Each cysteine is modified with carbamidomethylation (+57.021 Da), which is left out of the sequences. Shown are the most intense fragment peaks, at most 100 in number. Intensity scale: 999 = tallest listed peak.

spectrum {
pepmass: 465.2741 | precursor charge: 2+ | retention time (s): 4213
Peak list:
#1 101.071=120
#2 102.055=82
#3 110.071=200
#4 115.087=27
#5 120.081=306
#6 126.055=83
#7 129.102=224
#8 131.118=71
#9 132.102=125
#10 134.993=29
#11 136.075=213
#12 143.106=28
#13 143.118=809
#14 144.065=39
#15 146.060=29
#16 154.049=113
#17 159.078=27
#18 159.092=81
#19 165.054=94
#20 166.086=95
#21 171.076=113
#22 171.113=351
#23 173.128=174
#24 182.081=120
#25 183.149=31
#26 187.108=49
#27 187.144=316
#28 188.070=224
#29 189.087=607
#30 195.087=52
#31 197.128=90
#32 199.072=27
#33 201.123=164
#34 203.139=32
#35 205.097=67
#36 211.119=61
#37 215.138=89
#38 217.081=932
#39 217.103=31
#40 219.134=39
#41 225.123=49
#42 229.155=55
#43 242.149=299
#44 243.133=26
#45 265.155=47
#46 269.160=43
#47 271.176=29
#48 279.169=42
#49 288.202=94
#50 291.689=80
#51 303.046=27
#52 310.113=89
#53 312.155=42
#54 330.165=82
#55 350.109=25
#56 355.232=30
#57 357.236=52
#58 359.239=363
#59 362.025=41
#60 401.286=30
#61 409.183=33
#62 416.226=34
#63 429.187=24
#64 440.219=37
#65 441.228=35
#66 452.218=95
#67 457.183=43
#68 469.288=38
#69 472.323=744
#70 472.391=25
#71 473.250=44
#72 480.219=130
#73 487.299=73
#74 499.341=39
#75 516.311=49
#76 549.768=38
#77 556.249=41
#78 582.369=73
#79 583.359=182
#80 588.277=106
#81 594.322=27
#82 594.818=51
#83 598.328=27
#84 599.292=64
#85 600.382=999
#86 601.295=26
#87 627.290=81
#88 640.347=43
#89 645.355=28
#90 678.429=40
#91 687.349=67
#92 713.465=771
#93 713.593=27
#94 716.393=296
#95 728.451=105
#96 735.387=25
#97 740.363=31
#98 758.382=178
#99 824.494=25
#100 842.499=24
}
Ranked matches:
1. SEIQLARL, confident
PTMs: none; Precursor mass error: -0.6 ppm; Matched intensity: 46%; Cleavages seen: 7 of 7; Protein match: Monofunctional C1-tetrahydrofolate synthase, mitochondrial (MTHFD1L, Q6UB35)
Labelled peaks: 132.10 y1 | 288.20 y2 | 359.24 y3 | 472.32 y4 | 600.38 y5 | 713.47 y6 | 357.24 y6++ | 842.50 y7 | 217.08 b2 | 330.17 b3 | 271.18 y2-NH3 | 583.36 y5-NH3 | 824.49 y7-H2O | 199.07 b2-H2O | 312.16 b3-H2O | 189.09 a2 | 215.14 int(EI-CO) | 225.12 int(EI-H2O) | 242.15 int(IQ) | 243.13 int(EI) | 355.23 int(IQL) | 469.29 int(QLAR) | 101.07 Q immonium | 102.06 E immonium

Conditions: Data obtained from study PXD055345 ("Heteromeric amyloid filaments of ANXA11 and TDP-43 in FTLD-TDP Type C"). Sample from Homo sapiens. Recorded for this sample: material: prefrontal cortex, sarkosyl-insoluble filament extract; clinical group: FTLD-TDP type C; extract: sarkosyl-insoluble, chymotrypsin digest; fraction: 2. The peptides result from digestion with chymotrypsin. The spectra come from Q Exactive Plus, and fragmentation was by HCD.